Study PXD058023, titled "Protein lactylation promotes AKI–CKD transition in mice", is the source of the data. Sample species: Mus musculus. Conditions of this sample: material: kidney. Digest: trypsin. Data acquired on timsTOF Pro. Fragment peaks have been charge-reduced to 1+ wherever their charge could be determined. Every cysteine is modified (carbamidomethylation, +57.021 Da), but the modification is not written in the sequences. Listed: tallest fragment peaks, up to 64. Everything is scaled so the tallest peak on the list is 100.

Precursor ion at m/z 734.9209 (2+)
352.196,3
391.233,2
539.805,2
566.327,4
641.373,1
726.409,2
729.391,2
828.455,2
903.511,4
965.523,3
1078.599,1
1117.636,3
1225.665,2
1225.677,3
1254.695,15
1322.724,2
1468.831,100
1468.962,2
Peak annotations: prec = 1468.831, y9 = 1254.695, y7 = 903.511, b4 = 566.327, b9 = 1225.677, b7 = 965.523, y8 = 1117.636, b3 = 352.196, b8^2 = 539.805, prec-17^2 = 726.409, b6 = 828.455, b10 = 1322.724, b5 = 729.391, y3 = 391.233, b8 = 1078.599, y5 = 641.373
Top candidate: TIHK[hydroxyisobutyryl]YVHLFPK
P(correct): 90%
Modified residues: hydroxyisobutyrylation on K4
Formula: C72H109N17O16
Error: +2.3 ppm
Bonds covered: 9 of 10
From protein: U5 small nuclear ribonucleoprotein 200 kDa helicase (Snrnp200, Q6P4T2)
Position in protein: 1173-1183
Measured neutral mass: 1467.827 Da